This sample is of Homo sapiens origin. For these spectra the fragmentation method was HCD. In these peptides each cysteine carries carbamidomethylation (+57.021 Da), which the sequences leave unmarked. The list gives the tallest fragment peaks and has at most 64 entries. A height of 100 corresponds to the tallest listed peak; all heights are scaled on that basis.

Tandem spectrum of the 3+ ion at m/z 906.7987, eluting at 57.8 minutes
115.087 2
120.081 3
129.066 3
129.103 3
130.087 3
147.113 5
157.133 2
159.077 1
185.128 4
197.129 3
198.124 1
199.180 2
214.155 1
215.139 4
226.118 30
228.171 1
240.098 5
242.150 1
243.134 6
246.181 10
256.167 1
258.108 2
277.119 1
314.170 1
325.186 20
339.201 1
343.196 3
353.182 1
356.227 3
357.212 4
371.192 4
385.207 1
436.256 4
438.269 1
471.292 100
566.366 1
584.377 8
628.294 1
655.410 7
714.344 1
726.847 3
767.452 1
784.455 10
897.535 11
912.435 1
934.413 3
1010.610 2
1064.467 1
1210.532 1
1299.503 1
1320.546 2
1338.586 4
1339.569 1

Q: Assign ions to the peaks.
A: 147.113 is y1; 246.181 is y2; 471.292 is y4; 584.377 is y5; 655.410 is y6; 784.455 is y7; 897.535 is y8; 1010.610 is y9; 185.128 is b2; 256.167 is b3; 343.196 is b4; 934.413 is b11; 1210.532 is b13; 1338.586 is b14; 129.103 is y1-H2O; 130.087 is y1-NH3; 356.227 is y3-H2O; 357.212 is y3-NH3; 325.186 is b4-H2O; 714.344 is b9-H2O; 157.133 is a2; 228.171 is a3; 159.077 is int. AS; 198.124 is int. PQ-CO; 214.155 is int. QL-CO; 215.139 is int. LE-CO; 226.118 is int. PQ; 240.098 is int. EQ-H2O; 242.150 is int. QL; 243.134 is int. LE; 258.108 is int. EQ; 277.119 is int. FE; 314.170 is int. LEA; 339.201 is int. IPQ; 353.182 is int. EQL-H2O; 371.192 is int. EQL; 438.269 is int. IPQV; 120.081 is Imm-F

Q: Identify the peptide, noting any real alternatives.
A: LAASSGTGSSDFEQLEQILEAIPQVK
Probability: 99%

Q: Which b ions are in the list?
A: b2, b3, b4, b11, b13 and b14.